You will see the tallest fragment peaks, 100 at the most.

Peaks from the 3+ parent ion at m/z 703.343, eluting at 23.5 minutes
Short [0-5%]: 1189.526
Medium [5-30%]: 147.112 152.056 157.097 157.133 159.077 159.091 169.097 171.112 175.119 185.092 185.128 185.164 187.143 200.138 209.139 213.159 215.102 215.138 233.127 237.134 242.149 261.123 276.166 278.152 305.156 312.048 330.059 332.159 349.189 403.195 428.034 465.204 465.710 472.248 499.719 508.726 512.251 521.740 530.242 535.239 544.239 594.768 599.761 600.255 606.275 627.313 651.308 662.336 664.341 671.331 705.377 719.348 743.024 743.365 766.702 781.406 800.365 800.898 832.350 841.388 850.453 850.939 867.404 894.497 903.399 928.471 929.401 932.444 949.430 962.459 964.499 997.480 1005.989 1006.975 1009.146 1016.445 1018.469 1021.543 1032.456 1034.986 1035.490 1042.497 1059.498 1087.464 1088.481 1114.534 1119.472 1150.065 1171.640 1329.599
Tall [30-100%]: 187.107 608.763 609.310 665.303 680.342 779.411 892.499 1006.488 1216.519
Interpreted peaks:
147.11	y1
278.15	y2
349.19	y3
512.25	y4
609.31	y5
305.16	y5(2+)
680.34	y6
779.41	y7
892.50	y8
1021.54	y9
719.35	y13(2+)
962.46	y17(2+)
1005.99	y18(2+)
185.09	b2
671.33	b6
800.37	b7
929.40	b8
465.20	b8(2+)
1016.45	b9
508.73	b9(2+)
1087.46	b10
544.24	b10(2+)
1216.52	b11
608.76	b11(2+)
1329.60	b12
665.30	b12(2+)
261.12	y2-NH3
332.16	y3-NH3
997.48	y18-NH3(2+)
499.72	b9-H2O(2+)
535.24	b10-H2O(2+)
599.76	b11-H2O(2+)
600.26	b11-NH3(2+)
157.10	a2
159.08	internal SA
169.10	internal AP
171.11	internal VA
185.16	internal LV-CO
213.16	internal LV
403.20	internal APYA
159.09	imm W
1006.49	y18(2+) iso1
Leading candidate: PSWSRGEESAELVAPYAMK (99%)
Elemental formula: C93H142N24O30S

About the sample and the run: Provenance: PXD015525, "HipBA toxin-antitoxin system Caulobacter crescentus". The sample was sourced from Caulobacter vibrioides NA1000. The sample: strain: NA1000; material: cells; genotype: wild type; time: exponential phase; medium: PYE; extract: SCX fraction, IMAC phosphopeptide enrichment. Cleavage enzyme: trypsin. The measurements used Q Exactive as the mass spectrometer and HCD for fragmentation.